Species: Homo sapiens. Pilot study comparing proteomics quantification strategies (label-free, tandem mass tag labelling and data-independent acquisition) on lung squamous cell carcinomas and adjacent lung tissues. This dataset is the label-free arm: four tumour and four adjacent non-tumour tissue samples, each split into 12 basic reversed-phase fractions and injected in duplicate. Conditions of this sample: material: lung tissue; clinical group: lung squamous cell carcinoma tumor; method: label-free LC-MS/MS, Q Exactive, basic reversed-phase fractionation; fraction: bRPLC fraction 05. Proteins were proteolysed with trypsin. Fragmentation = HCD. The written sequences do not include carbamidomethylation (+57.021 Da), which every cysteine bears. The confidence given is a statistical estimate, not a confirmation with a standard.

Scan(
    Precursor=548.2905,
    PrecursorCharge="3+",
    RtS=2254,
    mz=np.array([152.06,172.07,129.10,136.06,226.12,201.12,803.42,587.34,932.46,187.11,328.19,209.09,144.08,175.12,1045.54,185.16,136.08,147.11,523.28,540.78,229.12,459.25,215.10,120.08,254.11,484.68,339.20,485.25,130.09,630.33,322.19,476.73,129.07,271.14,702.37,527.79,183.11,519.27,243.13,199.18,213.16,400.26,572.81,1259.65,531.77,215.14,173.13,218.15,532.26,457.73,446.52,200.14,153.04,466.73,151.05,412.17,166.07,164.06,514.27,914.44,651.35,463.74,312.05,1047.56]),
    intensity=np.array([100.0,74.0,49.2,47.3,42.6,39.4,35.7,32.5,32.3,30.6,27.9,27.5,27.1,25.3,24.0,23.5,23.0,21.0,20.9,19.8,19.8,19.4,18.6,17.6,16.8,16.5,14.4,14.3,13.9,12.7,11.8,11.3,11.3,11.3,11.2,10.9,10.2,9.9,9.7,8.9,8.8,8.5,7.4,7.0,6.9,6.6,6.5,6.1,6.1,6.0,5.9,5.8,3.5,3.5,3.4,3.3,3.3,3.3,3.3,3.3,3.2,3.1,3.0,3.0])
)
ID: [Carbamyl]-QVIDVLETDKHFR
Assignment confidence: 99%
PTMs: carbamylation on the N-terminus | Monoisotopic mass: 1641.8475 Da | Cleavages seen: 12 of 12 | Species: Homo sapiens
Peak annotations:
- y1+, 175.12
- y2+, 322.19
- y3+, 459.25
- y4+, 587.34
- y5+, 702.37
- y6+, 803.42
- y7+, 932.46
- y7++, 466.73
- y8+, 1045.54
- y8++, 523.28
- y9++, 572.81
- y10+, 1259.65
- y10++, 630.33
- b1+, 172.07
- b2+, 271.14
- y7-H2O+, 914.44
- y7-H2O++, 457.73
- y8-H2O++, 514.27
- b2-NH3+, 254.11
- a1+, 144.08
- int. VID, 328.19
- F immonium, 120.08